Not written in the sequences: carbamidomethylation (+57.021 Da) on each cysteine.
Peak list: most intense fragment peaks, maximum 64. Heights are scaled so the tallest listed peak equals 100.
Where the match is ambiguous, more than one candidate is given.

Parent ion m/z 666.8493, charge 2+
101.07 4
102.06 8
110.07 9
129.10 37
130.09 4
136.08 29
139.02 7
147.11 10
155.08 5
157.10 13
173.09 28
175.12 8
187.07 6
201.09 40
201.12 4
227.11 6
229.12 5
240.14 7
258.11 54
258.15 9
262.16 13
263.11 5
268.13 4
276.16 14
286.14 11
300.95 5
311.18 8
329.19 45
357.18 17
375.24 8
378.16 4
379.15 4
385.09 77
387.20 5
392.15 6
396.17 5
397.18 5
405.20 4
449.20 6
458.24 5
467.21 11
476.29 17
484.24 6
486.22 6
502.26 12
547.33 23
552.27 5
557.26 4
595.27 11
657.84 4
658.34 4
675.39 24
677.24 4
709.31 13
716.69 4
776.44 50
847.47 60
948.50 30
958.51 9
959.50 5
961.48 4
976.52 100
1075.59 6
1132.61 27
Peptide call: AEGVEATQATISR (99%)
Monoisotopic mass: 1331.6681 Da | Precursor mass error: +12.0 ppm | Matched intensity: 65% | Bonds covered: 11 of 12 | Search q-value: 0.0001 | Protein: Arginine repressor (argR, A0AAW9K2H4) | Precursor neutral mass: 1331.684 Da | Order not shown by the fragments: A1-E2
Peak annotations:
101.07 4 immonium Q
102.06 8 immonium E
110.07 9 ?
129.10 37 int GV-CO
130.09 4 ?
136.08 29 ?
139.02 7 ?
147.11 10 ?
155.08 5 ?
157.10 13 int GV
173.09 28 a2
175.12 8 y1
187.07 6 int EG
201.09 40 b2
201.12 4 int IS
227.11 6 ?
229.12 5 int VE
240.14 7 ?
258.11 54 b3
258.15 9 ?
262.16 13 y2
263.11 5 ?
268.13 4 int EGV-H2O
276.16 14 ?
286.14 11 int EGV
300.95 5 ?
311.18 8 ?
329.19 45 a4
357.18 17 b4
375.24 8 y3
378.16 4 ?
379.15 4 ?
385.09 77 ?
387.20 5 ?
392.15 6 ?
396.17 5 ?
397.18 5 ?
405.20 4 ?
449.20 6 ?
458.24 5 ?
467.21 11 ?
476.29 17 y4
484.24 6 ?
486.22 6 b5
502.26 12 ?
547.33 23 y5
552.27 5 ?
557.26 4 b6
595.27 11 ?
657.84 4 ?
658.34 4 precursor-NH3(2+)
675.39 24 y6
677.24 4 ?
709.31 13 ?
716.69 4 ?
776.44 50 y7
847.47 60 y8
948.50 30 ?
958.51 9 y9-H2O
959.50 5 y9-NH3
961.48 4 ?
976.52 100 y9
1075.59 6 y10
1132.61 27 y11

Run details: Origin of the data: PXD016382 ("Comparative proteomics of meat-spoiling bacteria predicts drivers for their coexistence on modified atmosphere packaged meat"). Sample conditions: material: bacterial cells; medium: meat simulation medium; time: exponential growth phase. Proteolysis was carried out with trypsin. Tandem mass spectra were obtained on Q Exactive HF-X by means of HCD fragmentation.